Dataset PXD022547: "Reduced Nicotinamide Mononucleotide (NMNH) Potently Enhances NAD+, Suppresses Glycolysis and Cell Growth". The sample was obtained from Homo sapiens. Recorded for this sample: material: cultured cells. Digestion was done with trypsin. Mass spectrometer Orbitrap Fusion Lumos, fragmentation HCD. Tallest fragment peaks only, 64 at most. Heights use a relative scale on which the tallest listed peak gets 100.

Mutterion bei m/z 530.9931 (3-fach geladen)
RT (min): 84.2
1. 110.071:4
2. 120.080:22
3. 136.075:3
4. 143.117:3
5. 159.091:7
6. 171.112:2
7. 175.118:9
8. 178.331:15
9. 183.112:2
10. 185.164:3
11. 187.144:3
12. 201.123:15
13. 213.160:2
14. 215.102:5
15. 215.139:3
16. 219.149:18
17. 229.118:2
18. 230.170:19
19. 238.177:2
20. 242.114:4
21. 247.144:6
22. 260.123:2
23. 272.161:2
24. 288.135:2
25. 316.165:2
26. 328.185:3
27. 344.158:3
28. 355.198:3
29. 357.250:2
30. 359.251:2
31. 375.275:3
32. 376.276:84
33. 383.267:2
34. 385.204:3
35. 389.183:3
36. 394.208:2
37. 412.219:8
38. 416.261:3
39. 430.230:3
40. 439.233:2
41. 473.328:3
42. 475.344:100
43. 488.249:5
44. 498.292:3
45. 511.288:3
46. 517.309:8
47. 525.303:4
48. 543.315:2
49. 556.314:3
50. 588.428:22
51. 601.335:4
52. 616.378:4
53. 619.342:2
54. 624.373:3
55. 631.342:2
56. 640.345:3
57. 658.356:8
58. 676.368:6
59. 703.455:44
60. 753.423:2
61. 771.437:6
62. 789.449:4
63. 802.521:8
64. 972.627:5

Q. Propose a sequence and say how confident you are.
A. VFSATLGLVDIVK(+229.16)
Conf.: confident, 99%

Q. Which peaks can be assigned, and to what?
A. 120.08 imm. F, 143.12 internal-LG-CO, 171.11 internal-LG, 185.16 internal-LV-CO, 187.14 internal-TL-CO, 201.12 internal-DI-CO, 213.16 internal-LV, 215.10 internal-VD, 215.14 internal-TL, 219.15 a2, 229.12 internal-DI, 230.17 intact tag, 238.18 y2^2+, 242.11 internal-SAT-H2O, 247.14 b2, 260.12 internal-SAT, 272.16 internal-TLG, 316.17 b3-H2O, 328.19 internal-LVD, 359.25 y1-NH3, 376.28 y1, 383.27 internal-LGLV, 475.34 y2, 488.25 b5-H2O, 588.43 y3, 601.34 b6-H2O, 619.34 b6, 658.36 b7-H2O, 676.37 b7, 703.46 y4, 771.44 b8-H2O, 789.45 b8, 802.52 y5, 972.63 y7

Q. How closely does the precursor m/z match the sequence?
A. The calculated m/z equals 530.9938; accordingly, the error equals -1.3 ppm.

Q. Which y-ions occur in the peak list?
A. y1, y2, y3, y4, y5 and y7.